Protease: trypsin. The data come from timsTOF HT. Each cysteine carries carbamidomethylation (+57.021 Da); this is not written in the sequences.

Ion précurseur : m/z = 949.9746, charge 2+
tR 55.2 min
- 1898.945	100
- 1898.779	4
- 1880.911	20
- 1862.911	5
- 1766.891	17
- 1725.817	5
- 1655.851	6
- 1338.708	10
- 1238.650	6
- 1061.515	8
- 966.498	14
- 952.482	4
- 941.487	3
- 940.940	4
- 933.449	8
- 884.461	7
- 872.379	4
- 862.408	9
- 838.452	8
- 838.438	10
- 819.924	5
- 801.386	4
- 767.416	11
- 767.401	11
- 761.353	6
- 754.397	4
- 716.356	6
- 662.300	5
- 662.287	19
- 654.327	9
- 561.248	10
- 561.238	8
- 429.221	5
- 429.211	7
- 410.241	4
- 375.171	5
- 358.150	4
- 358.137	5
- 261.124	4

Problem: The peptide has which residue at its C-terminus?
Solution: That is asparagine (N).

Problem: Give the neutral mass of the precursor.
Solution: The expression (m/z − 1.00728) × 2 evaluates to 1897.935 Da.

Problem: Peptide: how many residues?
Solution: Its length is 17 residues.

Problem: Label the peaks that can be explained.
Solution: y2+ = 261.124 | y4+ = 561.238 | y5+ = 662.287 | y6+ = 761.353 | y7+ = 862.408 | y8+ = 933.449 | y9+ = 1061.515 | b4+ = 429.211 | b6+ = 654.327 | b7+ = 767.401 | b8+ = 838.438 | b9+ = 966.498 | b13+ = 1338.708 | b15++ = 819.924 | b16+ = 1766.891 | y3-NH3+ = 358.137 | p+ = 1898.945 | int(PQLA) = 410.241

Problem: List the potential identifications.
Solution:
1. KNADPQLAQATVTWNQN	0.99

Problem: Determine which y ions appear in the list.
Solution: y2, y4, y5, y6, y7, y8 and y9.